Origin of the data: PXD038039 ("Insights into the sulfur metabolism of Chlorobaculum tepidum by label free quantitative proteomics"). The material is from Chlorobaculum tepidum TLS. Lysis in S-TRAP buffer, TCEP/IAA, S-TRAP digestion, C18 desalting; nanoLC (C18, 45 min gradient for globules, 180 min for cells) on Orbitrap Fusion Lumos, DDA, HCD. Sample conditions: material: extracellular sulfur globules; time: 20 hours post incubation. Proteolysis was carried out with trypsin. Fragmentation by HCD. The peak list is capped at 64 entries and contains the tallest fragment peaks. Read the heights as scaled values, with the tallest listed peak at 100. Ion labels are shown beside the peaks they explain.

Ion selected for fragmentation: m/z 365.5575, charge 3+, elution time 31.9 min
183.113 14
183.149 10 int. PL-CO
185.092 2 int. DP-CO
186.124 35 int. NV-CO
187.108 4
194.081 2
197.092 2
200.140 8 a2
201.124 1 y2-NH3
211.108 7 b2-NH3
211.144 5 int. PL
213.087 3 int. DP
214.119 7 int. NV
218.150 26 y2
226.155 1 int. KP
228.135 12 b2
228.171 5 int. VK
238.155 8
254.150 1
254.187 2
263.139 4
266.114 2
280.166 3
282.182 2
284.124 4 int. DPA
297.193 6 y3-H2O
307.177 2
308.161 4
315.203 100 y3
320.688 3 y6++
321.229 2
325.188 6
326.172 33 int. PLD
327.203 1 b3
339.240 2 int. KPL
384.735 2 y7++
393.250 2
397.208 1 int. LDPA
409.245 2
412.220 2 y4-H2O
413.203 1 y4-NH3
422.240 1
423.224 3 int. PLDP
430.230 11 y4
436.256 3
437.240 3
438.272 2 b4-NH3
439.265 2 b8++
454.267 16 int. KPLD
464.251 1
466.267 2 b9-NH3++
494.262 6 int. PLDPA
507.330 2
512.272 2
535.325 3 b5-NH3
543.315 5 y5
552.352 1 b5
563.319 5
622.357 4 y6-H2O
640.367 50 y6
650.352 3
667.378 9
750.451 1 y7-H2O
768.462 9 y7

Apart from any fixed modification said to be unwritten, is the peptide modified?
None.

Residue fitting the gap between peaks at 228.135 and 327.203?
Between the peaks lies a gap of 99.068, matching valine (V), for which the residue mass is 99.068.

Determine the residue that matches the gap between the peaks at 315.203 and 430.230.
The residue mass of aspartate (D) is 115.027, which matches the gap of 115.027.

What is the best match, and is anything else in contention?
LNVKPLDPAK (confident, 99%)

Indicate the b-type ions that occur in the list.
b2, b3, b5 and b8.

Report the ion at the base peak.
Assignment for m/z 315.203: y3, i.e. the last 3 residues (PAK), charge 1+.

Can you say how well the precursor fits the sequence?
Computed m/z 365.5571, giving +1.0 ppm error.

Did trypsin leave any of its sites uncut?
No.